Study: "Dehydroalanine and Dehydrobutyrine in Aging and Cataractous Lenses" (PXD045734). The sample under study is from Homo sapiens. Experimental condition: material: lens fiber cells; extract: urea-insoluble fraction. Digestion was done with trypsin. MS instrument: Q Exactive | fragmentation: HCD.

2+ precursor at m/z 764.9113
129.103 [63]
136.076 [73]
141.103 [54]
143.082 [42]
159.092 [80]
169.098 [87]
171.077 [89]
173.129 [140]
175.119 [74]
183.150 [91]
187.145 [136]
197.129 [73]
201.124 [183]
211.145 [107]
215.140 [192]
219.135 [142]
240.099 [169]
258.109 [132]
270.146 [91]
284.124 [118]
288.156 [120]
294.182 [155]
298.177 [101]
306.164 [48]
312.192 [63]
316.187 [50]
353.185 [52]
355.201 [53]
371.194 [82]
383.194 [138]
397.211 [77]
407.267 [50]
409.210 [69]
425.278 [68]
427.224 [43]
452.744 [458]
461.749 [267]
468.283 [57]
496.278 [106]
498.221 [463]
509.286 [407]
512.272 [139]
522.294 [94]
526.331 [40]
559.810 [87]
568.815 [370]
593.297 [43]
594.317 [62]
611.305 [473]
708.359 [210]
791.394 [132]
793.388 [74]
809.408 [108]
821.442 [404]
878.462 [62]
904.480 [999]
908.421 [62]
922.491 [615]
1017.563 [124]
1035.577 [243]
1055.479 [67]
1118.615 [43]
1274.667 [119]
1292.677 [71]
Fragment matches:
- 219.135: y2
- 306.164: y3
- 211.145: b2
- 397.211: b4
- 496.278: b5
- 611.305: b6
- 708.359: b7
- 821.442: b8
- 922.491: b9
- 1035.577: b10
- 201.124: y2-18
- 288.156: y3-18
- 593.297: b6-18
- 904.480: b9-18
- 1017.563: b10-18
- 1118.615: b11-18
- 1292.677: b13-18
- 183.150: a2
- 468.283: a5
- 141.103: internal PA-28
- 169.098: internal PA
- 187.145: internal LT-28
- 197.129: internal LT-18
- 215.140: internal LT
- 284.124: internal PAD
- 294.182: internal PLT-18
- 298.177: internal TIT-18
- 312.192: internal PLT
- 316.187: internal TIT
- 383.194: internal PADV
- 425.278: internal PLTI
- 498.221: internal PADVD
Candidate sequences:
1. IPADVDPLTITSSLS (confidence 0.99)
Modified residues: none | Chemical formula: C67H113N15O25 | Matched intensity: 60% | Bonds covered: 10 of 14 | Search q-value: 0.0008 | Peptide ends: one end was not made by the enzyme | Order not shown by the fragments: I1-P2, A3-D4, T11-S12, L14-S15